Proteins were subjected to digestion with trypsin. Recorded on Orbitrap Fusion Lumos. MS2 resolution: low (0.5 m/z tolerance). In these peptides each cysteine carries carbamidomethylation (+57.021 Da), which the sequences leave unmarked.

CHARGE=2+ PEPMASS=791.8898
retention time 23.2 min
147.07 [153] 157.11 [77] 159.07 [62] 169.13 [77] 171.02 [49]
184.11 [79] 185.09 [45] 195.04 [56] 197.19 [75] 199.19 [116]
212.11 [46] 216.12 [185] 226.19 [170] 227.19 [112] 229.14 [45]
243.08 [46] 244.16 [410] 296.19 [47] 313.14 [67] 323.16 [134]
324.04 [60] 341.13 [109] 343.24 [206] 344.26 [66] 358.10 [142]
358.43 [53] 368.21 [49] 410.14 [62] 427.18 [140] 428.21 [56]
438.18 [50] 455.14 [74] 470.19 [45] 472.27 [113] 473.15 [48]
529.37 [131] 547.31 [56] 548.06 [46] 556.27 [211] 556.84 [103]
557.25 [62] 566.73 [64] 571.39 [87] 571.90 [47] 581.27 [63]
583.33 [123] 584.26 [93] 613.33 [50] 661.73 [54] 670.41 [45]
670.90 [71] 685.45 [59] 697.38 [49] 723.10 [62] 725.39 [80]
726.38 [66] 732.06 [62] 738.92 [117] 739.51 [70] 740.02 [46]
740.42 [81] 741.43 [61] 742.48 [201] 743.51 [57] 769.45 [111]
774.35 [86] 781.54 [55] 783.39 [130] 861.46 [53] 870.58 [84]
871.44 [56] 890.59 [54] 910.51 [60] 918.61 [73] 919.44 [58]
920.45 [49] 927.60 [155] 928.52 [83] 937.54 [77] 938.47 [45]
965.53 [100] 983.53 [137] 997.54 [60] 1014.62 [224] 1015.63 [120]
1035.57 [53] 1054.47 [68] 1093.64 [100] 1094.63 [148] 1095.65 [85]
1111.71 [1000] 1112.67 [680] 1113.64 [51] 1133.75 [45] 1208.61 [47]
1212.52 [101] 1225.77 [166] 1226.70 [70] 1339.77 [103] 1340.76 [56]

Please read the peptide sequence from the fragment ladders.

Taking the precursor at m/z 791.8898 with its charge of 2+, we get a neutral mass of 1581.765 Da.

The y ladder begins at 19.018 (water plus a proton) and is read from the C-terminus:
y1 147.07: +128.05 = K/Q
y3 343.24: +196.17 = possibly P + V (order not shown)
y4 529.37: +186.13 = W
y5 685.45: +156.08 = R
y6 742.48: +57.03 = G
y7 870.58: +128.10 = K/Q
y8 927.60: +57.02 = G
y9 1014.62: +87.02 = S
y10 1111.71: +97.09 = P
y11 1225.77: +114.06 = N
y12 1339.77: +114.00 = N
Subtracting the last y ion from MH+: 243.00 = possibly D + K/Q, or E + N, or G + W, or R + S (order not shown)

b ladder, read from the N-terminal end, beginning with a proton (1.007):
b2 244.16: +243.15 = possibly D + K/Q, or E + N, or G + W, or R + S (order not shown)
b3 358.10: +113.94 = N
b4 472.27: +114.17 = N
b(n) 1054.47: +582.20 = a stretch that the mass alone does not identify

So far the sequence reads <243.15>NNPSG(K/Q)GRW<196.17>(K/Q), with masses in place of the unread parts.

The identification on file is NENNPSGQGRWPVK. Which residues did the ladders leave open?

- NE: calculated 243.086, observed 243.15
- PV: calculated 196.121, observed 196.17
Calculated mass 1581.765 Da; observed 1581.765 Da.

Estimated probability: 99%
Peak labels:
| m/z | ion |
|---|---|
| 147.07 | y1 |
| 159.07 | immonium W |
| 216.12 | a2 |
| 226.19 | b2-H2O |
| 229.14 | y2-NH3 |
| 244.16 | b2 |
| 341.13 | b3-NH3 |
| 343.24 | y3 |
| 358.10 | b3 |
| 455.14 | b4-NH3 |
| 472.27 | b4 |
| 473.15 | b4 isotope |
| 529.37 | y4 |
| 556.27 | y10++ |
| 670.41 | y12++ |
| 685.45 | y5 |
| 742.48 | y6 |
| 743.51 | y6 isotope |
| 870.58 | y7 |
| 871.44 | y7 isotope |
| 910.51 | y8-NH3 |
| 927.60 | y8 |
| 928.52 | y8 isotope |
| 997.54 | y9-NH3 |
| 1014.62 | y9 |
| 1015.63 | y9 isotope |
| 1054.47 | b10 |
| 1093.64 | y10-H2O |
| 1094.63 | y10-NH3 |
| 1095.65 | y10-NH3 isotope |
| 1111.71 | y10 |
| 1112.67 | y10 isotope |
| 1208.61 | y11-NH3 |
| 1225.77 | y11 |
| 1226.70 | y11 isotope |
| 1339.77 | y12 |
| 1340.76 | y12 isotope |